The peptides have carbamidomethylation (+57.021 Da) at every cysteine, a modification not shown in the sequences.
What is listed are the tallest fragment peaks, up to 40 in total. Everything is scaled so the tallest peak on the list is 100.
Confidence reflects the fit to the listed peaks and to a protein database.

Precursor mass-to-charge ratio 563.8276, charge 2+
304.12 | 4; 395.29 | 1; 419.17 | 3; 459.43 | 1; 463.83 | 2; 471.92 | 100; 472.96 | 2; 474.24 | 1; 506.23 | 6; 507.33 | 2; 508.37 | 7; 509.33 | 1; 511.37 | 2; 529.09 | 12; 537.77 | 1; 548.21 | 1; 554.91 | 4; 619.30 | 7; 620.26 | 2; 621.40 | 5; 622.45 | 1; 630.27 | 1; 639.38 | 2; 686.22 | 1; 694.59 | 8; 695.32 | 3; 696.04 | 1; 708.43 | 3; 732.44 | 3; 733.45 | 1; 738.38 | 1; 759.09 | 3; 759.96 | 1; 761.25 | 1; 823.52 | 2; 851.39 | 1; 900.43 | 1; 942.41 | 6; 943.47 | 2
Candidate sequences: {"LAPLIISDER": "99%"}
Theoretical neutral mass: 1125.6394 Da; Error: +1.1 ppm; Matched intensity: 75%; Bonds covered: 6 of 9; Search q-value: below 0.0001; Protein: Citrate synthase (B2M23_17935, A0A1H0MUU0); Protein positions: 370-379; Species: Eubacterium limosum; Precursor neutral mass: 1125.641 Da
Peak assignments:
304.12 | 4 = y2; 395.29 | 1 = ?; 419.17 | 3 = y3; 459.43 | 1 = ?; 463.83 | 2 = ?; 471.92 | 100 = y8++; 472.96 | 2 = ?; 474.24 | 1 = ?; 506.23 | 6 = y4; 507.33 | 2 = ?; 508.37 | 7 = b5; 509.33 | 1 = b5 M+1; 511.37 | 2 = ?; 529.09 | 12 = ?; 537.77 | 1 = ?; 548.21 | 1 = ?; 554.91 | 4 = parent-H2O++; 619.30 | 7 = y5; 620.26 | 2 = y5 M+1; 621.40 | 5 = b6; 622.45 | 1 = b6 M+1; 630.27 | 1 = ?; 639.38 | 2 = ?; 686.22 | 1 = ?; 694.59 | 8 = ?; 695.32 | 3 = ?; 696.04 | 1 = ?; 708.43 | 3 = b7; 732.44 | 3 = y6; 733.45 | 1 = y6 M+1; 738.38 | 1 = ?; 759.09 | 3 = ?; 759.96 | 1 = ?; 761.25 | 1 = ?; 823.52 | 2 = b8; 851.39 | 1 = ?; 900.43 | 1 = ?; 942.41 | 6 = y8; 943.47 | 2 = y8 M+1

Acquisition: Material from Eubacterium limosum was analysed. Sample conditions: strain: ATCC 8486; genome: CP019962.1; material: cells; treatment: gamma-butyrobetaine as growth substrate; dose: 50 mM; medium: defined anaerobic low salt medium. Digestion enzyme: trypsin. Spectra from Orbitrap Fusion. MS2 resolution: low (0.5 m/z tolerance).